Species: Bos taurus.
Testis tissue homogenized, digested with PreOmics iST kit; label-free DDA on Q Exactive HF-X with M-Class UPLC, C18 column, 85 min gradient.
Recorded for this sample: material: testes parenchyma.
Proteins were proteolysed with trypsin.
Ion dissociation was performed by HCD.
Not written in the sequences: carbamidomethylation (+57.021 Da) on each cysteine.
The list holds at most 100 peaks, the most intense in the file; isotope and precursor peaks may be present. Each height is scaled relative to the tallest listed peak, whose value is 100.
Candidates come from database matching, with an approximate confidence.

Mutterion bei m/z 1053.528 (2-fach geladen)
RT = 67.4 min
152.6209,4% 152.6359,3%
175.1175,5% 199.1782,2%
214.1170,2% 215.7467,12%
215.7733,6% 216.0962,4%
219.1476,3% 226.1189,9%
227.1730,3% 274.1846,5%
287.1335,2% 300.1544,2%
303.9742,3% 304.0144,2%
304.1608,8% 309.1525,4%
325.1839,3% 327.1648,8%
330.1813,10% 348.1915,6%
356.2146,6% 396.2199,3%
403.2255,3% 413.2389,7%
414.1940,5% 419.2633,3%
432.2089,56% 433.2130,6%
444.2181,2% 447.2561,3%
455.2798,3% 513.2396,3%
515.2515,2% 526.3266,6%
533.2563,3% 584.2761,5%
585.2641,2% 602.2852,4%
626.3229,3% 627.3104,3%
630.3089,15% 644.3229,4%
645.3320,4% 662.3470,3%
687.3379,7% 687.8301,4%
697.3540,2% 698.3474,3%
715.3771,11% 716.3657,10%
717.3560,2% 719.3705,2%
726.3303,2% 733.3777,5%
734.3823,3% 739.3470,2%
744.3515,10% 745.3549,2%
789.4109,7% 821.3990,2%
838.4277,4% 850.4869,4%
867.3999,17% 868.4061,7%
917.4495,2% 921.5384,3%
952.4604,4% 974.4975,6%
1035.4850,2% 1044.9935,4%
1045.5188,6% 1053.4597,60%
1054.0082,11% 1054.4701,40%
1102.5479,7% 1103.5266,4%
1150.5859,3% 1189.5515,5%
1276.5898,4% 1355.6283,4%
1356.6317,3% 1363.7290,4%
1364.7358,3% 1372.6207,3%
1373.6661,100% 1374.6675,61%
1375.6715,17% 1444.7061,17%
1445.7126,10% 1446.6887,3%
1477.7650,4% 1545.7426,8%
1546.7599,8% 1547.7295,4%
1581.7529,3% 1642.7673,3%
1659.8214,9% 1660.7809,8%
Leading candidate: LSFVNTAPSSGAGQGSELEVR (prob. 99%)
Modifications: none; Molecular formula: C89H144N26O33; Calculated monoisotopic mass: 2105.0389 Da; Share of listed intensity explained: 47%; Measured neutral mass: 2105.041 Da
Assigned peaks:
y1 175.12
y2 274.18
y3 403.23
y7 789.41
y9 974.50
y10 1045.52
y11 1102.55
y12 1189.55
y13 1276.59
y14 1373.67
y14^2 687.34
y15 1444.71
y16 1545.74
y17 1659.82
b3 348.19
b4 447.26
b6 662.35
b7 733.38
b9 917.45
y13-NH3^2 630.31
y14-H2O 1355.63
y17-NH3 1642.77
y17-H2O^2 821.40
b3-H2O 330.18
b6-NH3 645.33
b7-H2O 715.38
b7-NH3 716.37
a4 419.26
precursor-NH3^2 1044.99
internal VN 214.12
internal NT 216.10
internal NTA 287.13
b7 isotope 734.38
y14-H2O isotope 1356.63
y14 isotope 1374.67
y14 2nd isotope 1375.67
y15 isotope 1445.71
Probably mixed in: IIEVAPQVATQNVNPTPGATS, 2+, precursor 1054.05. Ions: b2 227.17, b3 356.21, y5 432.21, y6 533.26, y8 744.35, b9 921.54